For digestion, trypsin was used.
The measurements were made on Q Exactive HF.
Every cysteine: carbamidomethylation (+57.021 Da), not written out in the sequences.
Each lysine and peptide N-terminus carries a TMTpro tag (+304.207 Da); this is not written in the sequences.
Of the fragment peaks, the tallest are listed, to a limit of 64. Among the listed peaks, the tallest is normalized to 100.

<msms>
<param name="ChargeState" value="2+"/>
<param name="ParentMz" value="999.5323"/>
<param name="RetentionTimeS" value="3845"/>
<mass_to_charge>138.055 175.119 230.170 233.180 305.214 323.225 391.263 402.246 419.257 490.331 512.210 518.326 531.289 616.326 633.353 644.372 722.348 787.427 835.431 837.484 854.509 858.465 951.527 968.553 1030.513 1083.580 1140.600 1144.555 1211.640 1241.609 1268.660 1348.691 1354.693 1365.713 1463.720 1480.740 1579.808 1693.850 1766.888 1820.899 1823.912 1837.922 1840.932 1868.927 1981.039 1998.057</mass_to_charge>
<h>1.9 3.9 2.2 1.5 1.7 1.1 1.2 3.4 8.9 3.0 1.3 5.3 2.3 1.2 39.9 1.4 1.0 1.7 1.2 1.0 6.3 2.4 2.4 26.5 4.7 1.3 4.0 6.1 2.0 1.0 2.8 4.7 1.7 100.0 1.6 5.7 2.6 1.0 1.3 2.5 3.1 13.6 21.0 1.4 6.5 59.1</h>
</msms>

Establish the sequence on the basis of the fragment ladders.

Precursor record: m/z 999.5323 | charge 2+ | neutral mass 1997.050 Da.

Reading the y ions from the C-terminus, with water plus a proton (19.018) as the start:
y1 175.119: +156.101 = R
y3 402.246: +227.127 = possibly A + R, or L/I + N, or Q + V
y4 531.289: +129.043 = E
y5 644.372: +113.083 = L/I
y7 854.509: +210.137 = possibly L/I + P
y8 968.553: +114.044 = N
y9 1083.580: +115.027 = D
y10 1140.600: +57.020 = G
y11 1211.640: +71.040 = A
y12 1268.660: +57.020 = G
y13 1365.713: +97.053 = P
y14 1480.740: +115.027 = D
y15 1579.808: +99.068 = V
From the last y ion to the intact peptide (MH+): 418.25 = N with the terminal +304.21

Stepping through the b ions from the N-terminus, beginning from a proton (1.007):
b1 419.257: +418.250 = N with the terminal +304.21
b2 518.326: +99.069 = V
b3 633.353: +115.027 = D
b5 787.427: +154.074 = possibly G + P
b6 858.465: +71.038 = A
b8 1030.513: +172.048 = possibly D + G
b9 1144.555: +114.042 = N
b10 1241.609: +97.054 = P
b11 1354.693: +113.084 = L/I

That gives NVDPGAGDNPLLE[227.127]R; these steps do not settle the rest. L = Leu or Ile.

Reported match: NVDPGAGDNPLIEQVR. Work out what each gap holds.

Gap 227.127 -> QV (227.127)
Its calculated mass is 1997.050 Da, and the precursor gives 1997.050.

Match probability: 99%
Fragment assignments:
* 1365.713 = y13+
* 1998.057 = parent+
* 633.353 = b3+
* 968.553 = y8+
* 419.257 = b1+
* 854.509 = y7+
* 1144.555 = b9+
* 1480.740 = y14+
* 518.326 = b2+
* 1348.691 = y13-NH3+
* 1030.513 = b8+
* 1140.600 = y10+
* 175.119 = y1+
* 402.246 = y3+
* 490.331 = a2+
* 1268.660 = y12+
* 1579.808 = y15+
* 858.465 = b6+
* 951.527 = y8-NH3+
* 531.289 = y4+
* 1211.640 = y11+
* 305.214 = whole tag
* 787.427 = b5+
* 1354.693 = b11+
* 1463.720 = y14-NH3+
* 644.372 = y5+
* 512.210 = internal PGAGDN
* 1083.580 = y9+
* 391.263 = a1+
* 616.326 = b3-NH3+
* 1241.609 = b10+
* 837.484 = y7-NH3+